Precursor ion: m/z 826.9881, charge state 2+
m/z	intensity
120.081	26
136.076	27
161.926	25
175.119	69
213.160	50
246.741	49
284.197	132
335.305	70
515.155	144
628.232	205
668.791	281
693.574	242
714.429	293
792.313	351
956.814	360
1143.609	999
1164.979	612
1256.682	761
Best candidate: VLALLNDTVGVLAAQR
Reliability: 90%
Elemental formula: C73H129N21O22 | Mass error: -0.3 ppm | Matched intensity: 49% | Bond coverage: 6 of 15 | Taxon: Chlamydomonas reinhardtii
Assignments: y1 175.119, y7 714.429, y11 1143.609, y12 1256.682, b2 213.160, b3 284.197

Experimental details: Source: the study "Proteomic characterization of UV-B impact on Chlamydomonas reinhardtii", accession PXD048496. organism=Chlamydomonas reinhardtii. Experimental condition: material: cells, membrane-enriched pellet; treatment: UV-B; time: 16 h; medium: High Salt Medium. Digestion protease: trypsin. Run on Q Exactive HF.